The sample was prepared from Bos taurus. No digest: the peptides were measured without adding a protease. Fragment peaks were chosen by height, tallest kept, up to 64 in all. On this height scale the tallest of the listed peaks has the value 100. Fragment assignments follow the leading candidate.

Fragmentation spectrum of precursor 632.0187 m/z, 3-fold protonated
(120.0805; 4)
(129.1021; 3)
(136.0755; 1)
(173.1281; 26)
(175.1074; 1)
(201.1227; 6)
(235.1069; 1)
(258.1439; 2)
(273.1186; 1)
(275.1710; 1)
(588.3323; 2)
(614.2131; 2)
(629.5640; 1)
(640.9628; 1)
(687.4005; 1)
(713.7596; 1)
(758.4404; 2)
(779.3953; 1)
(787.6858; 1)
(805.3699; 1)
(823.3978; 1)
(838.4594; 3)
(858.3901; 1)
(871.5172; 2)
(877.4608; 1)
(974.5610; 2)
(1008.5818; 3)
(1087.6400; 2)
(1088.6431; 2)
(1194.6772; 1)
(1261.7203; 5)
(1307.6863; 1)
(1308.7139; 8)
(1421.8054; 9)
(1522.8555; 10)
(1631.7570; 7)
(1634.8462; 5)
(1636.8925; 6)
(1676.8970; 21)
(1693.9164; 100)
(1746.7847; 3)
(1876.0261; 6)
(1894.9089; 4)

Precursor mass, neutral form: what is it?
The value is 1893.034 Da, the product of (m/z − 1.00728) and 3.

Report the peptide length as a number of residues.
A total of 18 residues.

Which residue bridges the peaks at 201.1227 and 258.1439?
The gap comes to 57.0212. The residue that fits is glycine (G), residue mass 57.0215.

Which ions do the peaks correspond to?
275.1710 is y(2)+, 588.3323 is y(5)+, 687.4005 is y(6)+, 758.4404 is y(7)+, 871.5172 is y(8)+, 1008.5818 is y(9)+, 1194.6772 is y(11)+, 1308.7139 is y(12)+, 1421.8054 is y(13)+, 1522.8555 is y(14)+, 1636.8925 is y(15)+, 1693.9164 is y(16)+, 201.1227 is b(2)+, 258.1439 is b(3)+, 129.1021 is y(1)-H2O+, 1676.8970 is y(16)-NH3+, 838.4594 is y(16)-H2O++, 173.1281 is a(2)+, 273.1186 is int. GNT

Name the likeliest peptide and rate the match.
#1 SIGNTLNSVHLAVEAIQK [very high]

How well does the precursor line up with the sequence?
The calculated m/z equals 632.0179; accordingly, the error equals +1.2 ppm.